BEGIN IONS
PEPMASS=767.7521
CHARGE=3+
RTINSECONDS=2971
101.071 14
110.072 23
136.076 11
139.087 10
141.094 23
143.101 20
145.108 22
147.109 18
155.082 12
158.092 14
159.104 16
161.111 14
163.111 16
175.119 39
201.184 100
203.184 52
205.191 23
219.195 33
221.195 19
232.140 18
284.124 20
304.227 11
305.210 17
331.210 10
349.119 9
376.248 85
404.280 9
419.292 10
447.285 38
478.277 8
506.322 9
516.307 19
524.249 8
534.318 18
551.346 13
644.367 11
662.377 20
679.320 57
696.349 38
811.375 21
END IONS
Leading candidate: [iTRAQ8plex]-AASQPGELK[iTRAQ8plex]DW[Dioxidation]FVGR
Certainty: high
Other contenders: nothing close
Precursor error: -1.3 ppm
Precursor neutral mass: 2300.234 Da
Order not fixed by the main ion series: P5-K9
Ion assignments: b1 at 376.248, y5-NH3 at 679.320, y1 at 175.119, y5 at 696.349, b2 at 447.285, y6 at 811.375, internal PGE at 284.124, b4 at 662.377, b3-H2O at 516.307, b3 at 534.318, y2 at 232.140, whole tag at 305.210, Q immonium at 101.071, y1-NH3 at 158.092, internal PG at 155.082, b4-H2O at 644.367, y3 at 331.210, a2 at 419.292, a3 at 506.322, y4 at 478.277

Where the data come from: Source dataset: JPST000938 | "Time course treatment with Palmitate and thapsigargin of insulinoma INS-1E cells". In terms of species, the sample is from Rattus rattus. Recorded for this sample: material: INS-1E insulinoma cells; strain: INS-1E. The proteins underwent trypsin digestion. Spectra from LTQ Orbitrap Velos, fragmentation method HCD.